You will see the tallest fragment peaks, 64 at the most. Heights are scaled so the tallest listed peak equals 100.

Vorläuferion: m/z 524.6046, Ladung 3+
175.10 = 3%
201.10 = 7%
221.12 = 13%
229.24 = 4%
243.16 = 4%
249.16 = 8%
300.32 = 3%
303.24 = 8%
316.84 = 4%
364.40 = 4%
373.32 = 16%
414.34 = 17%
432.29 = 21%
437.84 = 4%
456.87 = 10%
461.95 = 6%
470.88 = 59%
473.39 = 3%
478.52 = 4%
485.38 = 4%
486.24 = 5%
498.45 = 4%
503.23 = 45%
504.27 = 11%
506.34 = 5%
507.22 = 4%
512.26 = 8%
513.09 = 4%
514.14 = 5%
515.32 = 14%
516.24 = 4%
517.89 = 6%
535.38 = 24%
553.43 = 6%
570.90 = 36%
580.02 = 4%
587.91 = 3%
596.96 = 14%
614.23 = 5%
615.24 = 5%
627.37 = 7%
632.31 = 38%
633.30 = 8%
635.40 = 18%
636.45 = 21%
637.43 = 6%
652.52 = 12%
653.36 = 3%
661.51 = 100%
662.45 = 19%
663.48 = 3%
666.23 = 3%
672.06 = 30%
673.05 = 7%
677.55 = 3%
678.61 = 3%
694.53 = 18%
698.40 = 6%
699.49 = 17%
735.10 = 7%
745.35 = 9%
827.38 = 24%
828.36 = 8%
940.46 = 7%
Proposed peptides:
1. IRDLEAELEAEQR, probability 99%
Modifications: none | Theoretical neutral mass: 1570.7951 Da | Error: -2.0 ppm | Matched intensity: 51% | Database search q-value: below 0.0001 | From protein: Paramyosin (A0A8W8KVL6) | Protein positions: 65-77 | Stretches of unproven order: I1-E5
Interpreted peaks:
470.88 → b8 2+
503.23 → y4
632.31 → y5
570.90 → b10 2+
535.38 → b9 2+
827.38 → b7
432.29 → y3
635.40 → b11 2+
414.34 → b7 2+
699.49 → b12 2+
373.32 → y6 2+
504.27 → y4 isotope
745.35 → y6
633.30 → y5 isotope
303.24 → y2
828.36 → b7 isotope
940.46 → b8
627.37 → b5
698.40 → b6
615.24 → y5-NH3
486.24 → y4-NH3
614.23 → y5-H2O
437.84 → y7 2+
473.39 → y8 2+
175.10 → y1

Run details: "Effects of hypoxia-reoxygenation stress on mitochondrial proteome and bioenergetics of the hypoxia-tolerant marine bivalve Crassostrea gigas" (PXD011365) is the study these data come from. The sample derives from Magallana gigas. Recorded for this sample: material: gill mitochondria; extract: phosphoprotein-enriched mitochondrial proteins. Proteins were cut into peptides with trypsin. MS2 resolution: low (0.5 m/z tolerance).